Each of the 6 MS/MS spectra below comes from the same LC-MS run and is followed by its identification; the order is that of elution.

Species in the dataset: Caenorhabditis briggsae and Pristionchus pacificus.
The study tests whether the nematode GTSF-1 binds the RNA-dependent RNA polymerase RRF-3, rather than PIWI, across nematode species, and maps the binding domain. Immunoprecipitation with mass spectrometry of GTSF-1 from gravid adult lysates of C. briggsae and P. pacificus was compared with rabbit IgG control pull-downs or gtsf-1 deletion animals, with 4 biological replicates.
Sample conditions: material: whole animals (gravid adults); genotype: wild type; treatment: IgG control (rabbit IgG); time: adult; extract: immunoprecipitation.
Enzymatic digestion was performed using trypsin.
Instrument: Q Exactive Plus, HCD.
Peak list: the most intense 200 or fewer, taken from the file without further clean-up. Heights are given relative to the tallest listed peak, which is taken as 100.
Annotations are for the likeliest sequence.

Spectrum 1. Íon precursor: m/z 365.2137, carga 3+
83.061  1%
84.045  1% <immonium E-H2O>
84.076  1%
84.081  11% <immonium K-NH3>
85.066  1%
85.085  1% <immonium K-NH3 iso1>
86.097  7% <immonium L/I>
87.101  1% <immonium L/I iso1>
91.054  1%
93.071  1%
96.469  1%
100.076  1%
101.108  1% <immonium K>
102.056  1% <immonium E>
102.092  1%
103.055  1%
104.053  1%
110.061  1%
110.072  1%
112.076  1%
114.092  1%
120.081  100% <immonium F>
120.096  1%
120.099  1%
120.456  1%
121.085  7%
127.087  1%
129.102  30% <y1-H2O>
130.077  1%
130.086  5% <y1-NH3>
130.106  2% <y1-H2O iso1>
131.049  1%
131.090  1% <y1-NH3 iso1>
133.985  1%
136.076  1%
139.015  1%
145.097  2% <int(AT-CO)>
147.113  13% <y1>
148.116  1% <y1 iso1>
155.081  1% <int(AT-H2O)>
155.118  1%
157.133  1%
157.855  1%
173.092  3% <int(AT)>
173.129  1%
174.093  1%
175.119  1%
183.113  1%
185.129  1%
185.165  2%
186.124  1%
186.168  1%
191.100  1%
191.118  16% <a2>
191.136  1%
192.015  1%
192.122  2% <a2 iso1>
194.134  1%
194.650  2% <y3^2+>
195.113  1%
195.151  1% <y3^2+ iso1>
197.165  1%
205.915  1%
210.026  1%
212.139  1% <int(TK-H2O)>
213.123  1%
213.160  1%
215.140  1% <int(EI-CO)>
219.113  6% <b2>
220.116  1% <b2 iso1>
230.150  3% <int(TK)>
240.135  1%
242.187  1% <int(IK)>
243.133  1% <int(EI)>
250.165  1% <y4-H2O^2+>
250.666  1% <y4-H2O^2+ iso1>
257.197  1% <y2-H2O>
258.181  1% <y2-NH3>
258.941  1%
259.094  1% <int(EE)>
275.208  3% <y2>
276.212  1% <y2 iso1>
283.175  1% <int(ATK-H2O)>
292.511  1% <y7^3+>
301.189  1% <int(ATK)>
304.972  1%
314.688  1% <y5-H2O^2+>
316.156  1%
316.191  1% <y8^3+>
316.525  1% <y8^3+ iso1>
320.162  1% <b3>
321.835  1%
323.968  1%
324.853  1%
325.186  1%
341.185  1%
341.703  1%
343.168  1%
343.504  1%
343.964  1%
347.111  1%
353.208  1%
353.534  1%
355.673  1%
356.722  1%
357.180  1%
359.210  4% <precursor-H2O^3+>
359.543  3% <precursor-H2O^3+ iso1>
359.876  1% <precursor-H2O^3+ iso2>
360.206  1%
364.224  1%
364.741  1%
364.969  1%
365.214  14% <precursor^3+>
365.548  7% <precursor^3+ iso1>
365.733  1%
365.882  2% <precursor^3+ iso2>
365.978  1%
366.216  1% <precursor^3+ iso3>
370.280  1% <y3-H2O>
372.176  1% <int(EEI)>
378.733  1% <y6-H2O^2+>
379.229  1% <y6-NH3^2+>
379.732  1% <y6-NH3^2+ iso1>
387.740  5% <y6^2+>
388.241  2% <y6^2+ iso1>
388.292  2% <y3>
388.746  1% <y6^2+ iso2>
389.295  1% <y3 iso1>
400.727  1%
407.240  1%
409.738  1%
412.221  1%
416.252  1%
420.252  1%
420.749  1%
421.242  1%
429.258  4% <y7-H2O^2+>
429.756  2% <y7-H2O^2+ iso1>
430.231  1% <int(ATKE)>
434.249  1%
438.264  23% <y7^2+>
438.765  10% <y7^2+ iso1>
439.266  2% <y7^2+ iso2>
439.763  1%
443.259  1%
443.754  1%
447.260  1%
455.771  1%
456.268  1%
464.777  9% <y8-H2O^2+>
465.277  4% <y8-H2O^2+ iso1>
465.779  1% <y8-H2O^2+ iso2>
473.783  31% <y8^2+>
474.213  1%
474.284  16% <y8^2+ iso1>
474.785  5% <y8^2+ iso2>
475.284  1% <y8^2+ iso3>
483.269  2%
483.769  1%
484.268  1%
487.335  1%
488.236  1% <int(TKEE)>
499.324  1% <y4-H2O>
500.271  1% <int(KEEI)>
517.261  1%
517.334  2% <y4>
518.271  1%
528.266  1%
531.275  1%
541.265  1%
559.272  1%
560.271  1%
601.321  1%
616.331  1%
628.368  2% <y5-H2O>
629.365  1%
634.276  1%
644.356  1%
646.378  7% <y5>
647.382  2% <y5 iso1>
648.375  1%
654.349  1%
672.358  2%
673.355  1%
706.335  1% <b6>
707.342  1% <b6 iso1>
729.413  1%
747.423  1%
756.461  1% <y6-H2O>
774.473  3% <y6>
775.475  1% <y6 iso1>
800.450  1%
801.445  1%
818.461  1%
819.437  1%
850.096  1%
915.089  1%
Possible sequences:
  FATKEEIKK [99%]
PTMs: none | Monoisotopic mass: 1092.6179 Da | Neutral mass: 1092.619 Da

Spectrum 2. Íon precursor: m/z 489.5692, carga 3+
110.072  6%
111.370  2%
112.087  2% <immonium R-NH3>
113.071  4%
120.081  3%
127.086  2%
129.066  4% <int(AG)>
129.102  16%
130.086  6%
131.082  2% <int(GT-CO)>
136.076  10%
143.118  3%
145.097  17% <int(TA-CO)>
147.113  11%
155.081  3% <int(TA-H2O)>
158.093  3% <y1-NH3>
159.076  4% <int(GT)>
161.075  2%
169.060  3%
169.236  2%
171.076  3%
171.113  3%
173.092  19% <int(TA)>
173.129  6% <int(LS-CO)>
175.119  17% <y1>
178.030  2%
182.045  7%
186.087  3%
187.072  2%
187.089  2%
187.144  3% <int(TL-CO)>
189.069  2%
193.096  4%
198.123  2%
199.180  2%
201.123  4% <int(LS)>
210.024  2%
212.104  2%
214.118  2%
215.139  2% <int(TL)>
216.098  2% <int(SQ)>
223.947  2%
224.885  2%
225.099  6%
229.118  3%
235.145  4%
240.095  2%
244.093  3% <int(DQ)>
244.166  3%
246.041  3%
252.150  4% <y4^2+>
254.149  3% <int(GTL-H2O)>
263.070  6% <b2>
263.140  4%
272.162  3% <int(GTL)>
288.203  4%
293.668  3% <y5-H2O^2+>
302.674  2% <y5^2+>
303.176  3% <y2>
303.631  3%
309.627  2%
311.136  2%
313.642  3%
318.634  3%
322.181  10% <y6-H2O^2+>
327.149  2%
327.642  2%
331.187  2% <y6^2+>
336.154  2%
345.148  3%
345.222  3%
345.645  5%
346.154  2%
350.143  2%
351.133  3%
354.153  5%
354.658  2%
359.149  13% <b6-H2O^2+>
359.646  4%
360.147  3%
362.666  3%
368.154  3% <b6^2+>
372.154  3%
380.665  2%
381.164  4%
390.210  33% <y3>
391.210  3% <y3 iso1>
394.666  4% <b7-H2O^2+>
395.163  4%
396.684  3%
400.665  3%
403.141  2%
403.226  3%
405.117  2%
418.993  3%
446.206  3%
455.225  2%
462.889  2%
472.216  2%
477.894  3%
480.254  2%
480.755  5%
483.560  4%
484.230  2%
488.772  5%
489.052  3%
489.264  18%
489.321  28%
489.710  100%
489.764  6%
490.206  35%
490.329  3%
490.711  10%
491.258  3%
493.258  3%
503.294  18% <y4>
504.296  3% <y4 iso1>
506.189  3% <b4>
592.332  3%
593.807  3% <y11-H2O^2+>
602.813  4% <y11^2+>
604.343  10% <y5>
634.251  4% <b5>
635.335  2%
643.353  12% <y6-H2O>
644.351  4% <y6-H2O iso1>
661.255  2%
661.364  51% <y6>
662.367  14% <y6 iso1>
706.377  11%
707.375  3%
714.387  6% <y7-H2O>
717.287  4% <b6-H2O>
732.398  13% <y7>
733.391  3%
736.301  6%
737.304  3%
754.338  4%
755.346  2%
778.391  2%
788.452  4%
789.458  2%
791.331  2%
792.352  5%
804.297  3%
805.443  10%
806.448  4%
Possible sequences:
  DM[Oxidation]KDQTAGTLSQR [99%]
PTMs: oxidation on M2 | Monoisotopic mass: 1465.6831 Da | Neutral mass: 1465.686 Da

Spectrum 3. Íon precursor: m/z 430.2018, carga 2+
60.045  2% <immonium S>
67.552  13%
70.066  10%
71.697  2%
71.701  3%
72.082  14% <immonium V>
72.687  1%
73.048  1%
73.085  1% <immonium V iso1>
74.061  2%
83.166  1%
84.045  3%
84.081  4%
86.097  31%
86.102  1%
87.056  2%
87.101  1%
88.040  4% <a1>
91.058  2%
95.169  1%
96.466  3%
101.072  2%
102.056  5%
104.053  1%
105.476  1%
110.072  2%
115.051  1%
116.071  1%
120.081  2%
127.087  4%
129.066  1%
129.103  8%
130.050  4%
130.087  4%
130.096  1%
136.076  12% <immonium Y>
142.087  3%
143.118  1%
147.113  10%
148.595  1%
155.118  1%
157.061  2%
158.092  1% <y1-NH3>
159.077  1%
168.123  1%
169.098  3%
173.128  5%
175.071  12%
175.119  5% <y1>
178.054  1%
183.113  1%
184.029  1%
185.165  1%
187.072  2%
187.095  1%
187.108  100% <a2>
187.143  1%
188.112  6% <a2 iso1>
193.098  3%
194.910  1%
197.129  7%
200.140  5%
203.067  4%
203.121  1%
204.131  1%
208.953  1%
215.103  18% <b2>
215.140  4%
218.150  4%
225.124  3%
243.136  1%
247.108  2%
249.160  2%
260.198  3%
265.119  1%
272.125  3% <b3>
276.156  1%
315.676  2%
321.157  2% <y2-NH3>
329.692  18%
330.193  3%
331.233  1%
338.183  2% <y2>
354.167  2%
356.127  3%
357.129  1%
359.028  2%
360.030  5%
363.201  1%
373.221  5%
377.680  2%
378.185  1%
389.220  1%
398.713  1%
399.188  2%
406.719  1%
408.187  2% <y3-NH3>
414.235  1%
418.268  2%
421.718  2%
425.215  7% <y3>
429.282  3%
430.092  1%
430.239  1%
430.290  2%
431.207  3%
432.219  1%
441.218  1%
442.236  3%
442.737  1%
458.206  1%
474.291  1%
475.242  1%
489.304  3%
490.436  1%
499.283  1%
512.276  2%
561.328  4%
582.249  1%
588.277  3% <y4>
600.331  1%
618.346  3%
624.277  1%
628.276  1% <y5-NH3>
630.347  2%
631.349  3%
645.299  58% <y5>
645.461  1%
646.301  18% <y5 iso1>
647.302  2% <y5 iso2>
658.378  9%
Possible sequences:
  DVGYSYR [95%]
PTMs: none | Monoisotopic mass: 858.3872 Da | Neutral mass: 858.389 Da

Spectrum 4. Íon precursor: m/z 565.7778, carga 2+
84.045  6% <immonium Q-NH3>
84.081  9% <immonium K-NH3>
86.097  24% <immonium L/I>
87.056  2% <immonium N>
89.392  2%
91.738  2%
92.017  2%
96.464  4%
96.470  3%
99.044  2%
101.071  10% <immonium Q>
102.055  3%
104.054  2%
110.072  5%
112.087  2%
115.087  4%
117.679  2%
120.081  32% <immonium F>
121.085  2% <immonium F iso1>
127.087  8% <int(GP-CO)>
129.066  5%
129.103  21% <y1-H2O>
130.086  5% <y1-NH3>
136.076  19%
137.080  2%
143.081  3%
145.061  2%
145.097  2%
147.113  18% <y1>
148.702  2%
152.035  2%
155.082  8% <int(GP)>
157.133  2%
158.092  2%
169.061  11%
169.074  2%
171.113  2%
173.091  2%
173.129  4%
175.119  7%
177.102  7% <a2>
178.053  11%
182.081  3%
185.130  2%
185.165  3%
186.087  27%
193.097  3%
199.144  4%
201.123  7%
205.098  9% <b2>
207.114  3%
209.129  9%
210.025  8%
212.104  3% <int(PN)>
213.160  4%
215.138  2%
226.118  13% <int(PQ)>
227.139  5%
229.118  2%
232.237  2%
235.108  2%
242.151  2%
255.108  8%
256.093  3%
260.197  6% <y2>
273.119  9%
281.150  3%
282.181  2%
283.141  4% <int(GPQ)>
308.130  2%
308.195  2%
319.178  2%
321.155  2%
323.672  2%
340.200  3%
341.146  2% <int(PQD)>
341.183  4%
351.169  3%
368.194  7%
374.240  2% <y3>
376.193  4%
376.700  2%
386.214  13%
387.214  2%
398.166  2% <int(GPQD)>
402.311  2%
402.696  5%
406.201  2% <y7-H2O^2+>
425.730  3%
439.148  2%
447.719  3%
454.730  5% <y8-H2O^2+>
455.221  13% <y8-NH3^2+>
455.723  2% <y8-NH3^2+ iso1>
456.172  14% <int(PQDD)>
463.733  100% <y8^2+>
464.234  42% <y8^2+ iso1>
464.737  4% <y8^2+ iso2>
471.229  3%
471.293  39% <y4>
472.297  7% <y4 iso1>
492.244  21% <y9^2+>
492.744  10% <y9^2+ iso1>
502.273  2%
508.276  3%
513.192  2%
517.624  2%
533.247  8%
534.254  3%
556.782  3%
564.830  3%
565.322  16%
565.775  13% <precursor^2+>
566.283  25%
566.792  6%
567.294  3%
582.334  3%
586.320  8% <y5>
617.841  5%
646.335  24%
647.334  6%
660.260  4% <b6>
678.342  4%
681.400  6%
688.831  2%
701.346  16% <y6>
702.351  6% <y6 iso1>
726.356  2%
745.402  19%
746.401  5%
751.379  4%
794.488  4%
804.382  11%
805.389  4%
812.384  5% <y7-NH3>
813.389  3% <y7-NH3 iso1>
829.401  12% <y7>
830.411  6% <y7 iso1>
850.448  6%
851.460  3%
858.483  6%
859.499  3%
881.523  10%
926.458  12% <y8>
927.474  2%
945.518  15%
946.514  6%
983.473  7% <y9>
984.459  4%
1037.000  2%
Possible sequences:
  FGPQDDPNLK [99%]
PTMs: none | Monoisotopic mass: 1129.5404 Da | Neutral mass: 1129.541 Da

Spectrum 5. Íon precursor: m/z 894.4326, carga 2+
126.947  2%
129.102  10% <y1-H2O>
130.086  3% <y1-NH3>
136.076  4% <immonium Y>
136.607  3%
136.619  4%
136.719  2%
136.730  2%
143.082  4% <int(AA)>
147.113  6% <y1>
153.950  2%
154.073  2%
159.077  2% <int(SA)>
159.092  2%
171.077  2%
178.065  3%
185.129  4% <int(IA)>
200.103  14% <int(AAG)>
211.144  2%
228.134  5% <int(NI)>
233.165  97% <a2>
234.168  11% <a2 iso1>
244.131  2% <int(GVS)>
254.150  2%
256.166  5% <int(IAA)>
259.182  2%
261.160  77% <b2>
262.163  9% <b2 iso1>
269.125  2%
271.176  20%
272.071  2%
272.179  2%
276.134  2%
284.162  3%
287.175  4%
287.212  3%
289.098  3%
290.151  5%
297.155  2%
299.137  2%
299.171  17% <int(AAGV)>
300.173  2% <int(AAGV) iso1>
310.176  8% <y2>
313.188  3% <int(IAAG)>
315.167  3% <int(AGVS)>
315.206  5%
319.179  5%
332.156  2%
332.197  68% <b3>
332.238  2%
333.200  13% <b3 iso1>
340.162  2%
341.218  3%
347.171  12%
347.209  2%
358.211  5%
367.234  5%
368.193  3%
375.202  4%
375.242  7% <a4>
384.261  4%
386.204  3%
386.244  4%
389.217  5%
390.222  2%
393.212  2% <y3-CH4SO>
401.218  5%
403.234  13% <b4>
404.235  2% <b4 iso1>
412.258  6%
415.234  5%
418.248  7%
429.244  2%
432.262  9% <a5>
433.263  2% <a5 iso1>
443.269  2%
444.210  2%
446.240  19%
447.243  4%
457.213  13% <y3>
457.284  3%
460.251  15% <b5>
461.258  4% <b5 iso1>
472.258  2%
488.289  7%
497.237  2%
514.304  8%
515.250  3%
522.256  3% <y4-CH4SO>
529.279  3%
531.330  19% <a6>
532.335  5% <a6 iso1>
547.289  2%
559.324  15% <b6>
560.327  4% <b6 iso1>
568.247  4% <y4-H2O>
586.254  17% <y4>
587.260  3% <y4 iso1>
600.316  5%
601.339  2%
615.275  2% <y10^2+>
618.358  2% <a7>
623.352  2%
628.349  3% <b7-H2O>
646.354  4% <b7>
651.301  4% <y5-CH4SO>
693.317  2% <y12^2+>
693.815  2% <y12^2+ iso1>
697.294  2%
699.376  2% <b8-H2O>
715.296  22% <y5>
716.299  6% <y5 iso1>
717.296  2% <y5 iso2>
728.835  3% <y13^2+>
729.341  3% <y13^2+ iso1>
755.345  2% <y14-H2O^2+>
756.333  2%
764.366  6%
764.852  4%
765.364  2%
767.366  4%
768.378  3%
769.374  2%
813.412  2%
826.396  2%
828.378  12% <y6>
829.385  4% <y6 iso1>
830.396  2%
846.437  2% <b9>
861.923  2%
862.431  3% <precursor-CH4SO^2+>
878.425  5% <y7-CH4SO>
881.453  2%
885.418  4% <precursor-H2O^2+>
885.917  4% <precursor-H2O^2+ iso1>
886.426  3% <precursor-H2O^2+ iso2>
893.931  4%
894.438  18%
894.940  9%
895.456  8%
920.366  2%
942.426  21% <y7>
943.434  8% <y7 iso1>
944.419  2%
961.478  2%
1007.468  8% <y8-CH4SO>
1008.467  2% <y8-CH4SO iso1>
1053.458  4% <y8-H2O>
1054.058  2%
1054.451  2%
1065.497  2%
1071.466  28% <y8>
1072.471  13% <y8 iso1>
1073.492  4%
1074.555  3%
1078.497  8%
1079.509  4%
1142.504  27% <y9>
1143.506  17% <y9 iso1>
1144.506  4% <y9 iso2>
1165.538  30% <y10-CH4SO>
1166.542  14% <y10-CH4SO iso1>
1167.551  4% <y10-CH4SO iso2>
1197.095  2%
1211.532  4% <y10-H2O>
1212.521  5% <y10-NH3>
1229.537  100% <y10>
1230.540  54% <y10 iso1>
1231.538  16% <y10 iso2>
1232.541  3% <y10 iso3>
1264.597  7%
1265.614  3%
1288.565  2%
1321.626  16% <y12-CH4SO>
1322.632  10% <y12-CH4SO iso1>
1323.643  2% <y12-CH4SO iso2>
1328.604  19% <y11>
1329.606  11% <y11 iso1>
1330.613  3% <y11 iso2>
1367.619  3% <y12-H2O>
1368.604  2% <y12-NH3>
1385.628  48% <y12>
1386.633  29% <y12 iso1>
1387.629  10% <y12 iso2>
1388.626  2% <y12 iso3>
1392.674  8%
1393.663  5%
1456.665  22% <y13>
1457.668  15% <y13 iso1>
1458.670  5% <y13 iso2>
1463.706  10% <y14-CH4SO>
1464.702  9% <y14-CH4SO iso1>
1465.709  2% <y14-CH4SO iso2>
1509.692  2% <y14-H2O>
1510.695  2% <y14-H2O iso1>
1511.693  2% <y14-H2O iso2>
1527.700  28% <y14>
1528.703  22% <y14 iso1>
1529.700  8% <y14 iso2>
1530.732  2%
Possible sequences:
  FIAAGVSAENIEEM[Oxidation]YK [99%]
PTMs: oxidation on M14 | Monoisotopic mass: 1786.8448 Da | Neutral mass: 1786.851 Da

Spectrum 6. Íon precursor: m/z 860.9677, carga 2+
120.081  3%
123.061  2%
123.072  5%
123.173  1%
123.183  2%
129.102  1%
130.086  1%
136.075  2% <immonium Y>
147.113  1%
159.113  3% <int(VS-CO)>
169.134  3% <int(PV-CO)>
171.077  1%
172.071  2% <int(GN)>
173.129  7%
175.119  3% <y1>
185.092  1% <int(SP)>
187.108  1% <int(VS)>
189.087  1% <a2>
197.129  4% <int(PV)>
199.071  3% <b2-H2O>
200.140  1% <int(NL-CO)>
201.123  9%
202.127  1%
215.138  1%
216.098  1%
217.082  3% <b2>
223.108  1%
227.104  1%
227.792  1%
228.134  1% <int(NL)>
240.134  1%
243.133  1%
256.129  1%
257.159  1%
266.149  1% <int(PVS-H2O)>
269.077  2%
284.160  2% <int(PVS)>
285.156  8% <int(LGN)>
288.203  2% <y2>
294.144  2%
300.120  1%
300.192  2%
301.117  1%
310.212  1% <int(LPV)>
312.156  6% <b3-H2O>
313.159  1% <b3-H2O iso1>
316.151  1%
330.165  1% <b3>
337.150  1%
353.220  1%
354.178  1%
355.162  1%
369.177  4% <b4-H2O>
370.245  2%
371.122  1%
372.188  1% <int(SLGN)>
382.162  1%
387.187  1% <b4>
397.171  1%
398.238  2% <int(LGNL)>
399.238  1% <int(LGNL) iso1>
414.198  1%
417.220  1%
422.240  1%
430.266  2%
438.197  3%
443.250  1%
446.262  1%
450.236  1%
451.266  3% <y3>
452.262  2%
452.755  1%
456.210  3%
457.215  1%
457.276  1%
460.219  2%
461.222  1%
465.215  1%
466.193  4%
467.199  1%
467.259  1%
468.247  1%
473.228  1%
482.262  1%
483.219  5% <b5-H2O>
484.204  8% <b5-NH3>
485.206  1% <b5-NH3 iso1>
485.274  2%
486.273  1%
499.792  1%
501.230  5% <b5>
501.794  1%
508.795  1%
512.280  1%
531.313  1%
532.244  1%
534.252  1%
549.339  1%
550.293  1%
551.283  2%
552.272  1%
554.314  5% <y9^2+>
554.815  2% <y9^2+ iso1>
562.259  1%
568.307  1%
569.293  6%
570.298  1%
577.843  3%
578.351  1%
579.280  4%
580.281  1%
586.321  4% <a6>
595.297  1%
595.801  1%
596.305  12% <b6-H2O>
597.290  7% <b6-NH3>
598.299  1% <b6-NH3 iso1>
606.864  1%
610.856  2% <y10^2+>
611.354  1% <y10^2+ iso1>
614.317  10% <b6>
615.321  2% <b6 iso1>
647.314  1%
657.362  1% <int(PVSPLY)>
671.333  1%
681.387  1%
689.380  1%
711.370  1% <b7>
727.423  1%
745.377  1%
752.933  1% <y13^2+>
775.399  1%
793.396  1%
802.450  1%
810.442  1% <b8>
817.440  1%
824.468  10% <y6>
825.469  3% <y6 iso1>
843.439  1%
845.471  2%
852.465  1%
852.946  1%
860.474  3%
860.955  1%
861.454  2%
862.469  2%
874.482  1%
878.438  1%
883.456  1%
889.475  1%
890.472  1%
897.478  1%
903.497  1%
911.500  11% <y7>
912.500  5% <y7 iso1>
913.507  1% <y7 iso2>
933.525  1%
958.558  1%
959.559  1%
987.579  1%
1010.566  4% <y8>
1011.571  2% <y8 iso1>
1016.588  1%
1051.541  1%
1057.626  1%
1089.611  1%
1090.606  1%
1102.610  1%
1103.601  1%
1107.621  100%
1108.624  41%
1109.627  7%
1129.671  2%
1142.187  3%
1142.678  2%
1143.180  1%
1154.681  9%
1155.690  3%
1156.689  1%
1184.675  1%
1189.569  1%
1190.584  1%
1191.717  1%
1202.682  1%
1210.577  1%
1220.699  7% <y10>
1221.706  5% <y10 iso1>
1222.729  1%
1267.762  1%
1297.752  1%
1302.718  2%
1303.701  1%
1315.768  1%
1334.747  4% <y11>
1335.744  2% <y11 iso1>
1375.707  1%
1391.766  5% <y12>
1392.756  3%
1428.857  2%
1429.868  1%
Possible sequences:
  ESLGNLPVSPLYYIR [99%]
PTMs: none | Monoisotopic mass: 1719.9196 Da | Neutral mass: 1719.921 Da
Probably mixed in: TVVPVIGGHAGITIIPVLSQVTPSVK (3+, m/z 861.51): 147.113 is y1, 201.123 is b2, 300.192 is b3, 430.266 is y4, 531.313 is y5, 845.471 is y8, 958.558 is y9, 1057.626 is y10, 1154.681 is y11, 1202.682 is b13, 1267.762 is y12, 1315.768 is b14, 1428.857 is b15